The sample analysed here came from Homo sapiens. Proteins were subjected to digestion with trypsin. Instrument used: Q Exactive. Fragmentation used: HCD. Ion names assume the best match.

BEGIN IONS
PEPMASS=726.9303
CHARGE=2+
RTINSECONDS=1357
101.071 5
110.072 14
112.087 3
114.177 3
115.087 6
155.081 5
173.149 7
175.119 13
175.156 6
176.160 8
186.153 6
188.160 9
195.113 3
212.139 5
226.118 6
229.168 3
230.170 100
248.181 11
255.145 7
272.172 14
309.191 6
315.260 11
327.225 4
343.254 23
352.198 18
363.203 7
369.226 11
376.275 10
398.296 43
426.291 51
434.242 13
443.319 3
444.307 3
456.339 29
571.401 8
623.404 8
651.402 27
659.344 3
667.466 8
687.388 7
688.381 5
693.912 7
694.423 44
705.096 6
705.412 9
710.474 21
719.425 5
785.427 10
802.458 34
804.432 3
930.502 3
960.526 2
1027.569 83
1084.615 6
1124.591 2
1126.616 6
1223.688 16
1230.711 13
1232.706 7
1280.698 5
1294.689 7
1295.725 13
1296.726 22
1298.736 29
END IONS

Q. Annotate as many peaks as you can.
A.
175.119 → y1 +R
272.172 → y2 +P
369.226 → y3 +P
705.412 → y7
802.458 → y8 +P
1027.569 → y10 +PQ
327.225 → b1 +(tmt)-P
426.291 → b2 +V
651.402 → b4 +PQ
255.145 → y2-17
352.198 → y3-17
688.381 → y7-17
785.427 → y8-17
398.296 → a2
623.404 → a4
363.203 → int. PPPA
434.242 → int. PPPAA
101.071 → imm(Q)
112.087 → imm(R-17)
230.170 → cleaved tag

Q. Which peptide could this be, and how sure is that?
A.
1. (tmt)-PVPQPPPAAPPR (confidence 99%)

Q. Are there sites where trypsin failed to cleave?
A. Missed cleavages: none.

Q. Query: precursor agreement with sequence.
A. The error is +0.6 ppm relative to the theoretical m/z of 726.9299.

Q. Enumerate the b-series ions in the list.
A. b1, b2 and b4.

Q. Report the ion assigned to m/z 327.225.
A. The peak at m/z 327.225 is assigned to b1, which represents the first residue (P), charge 1+.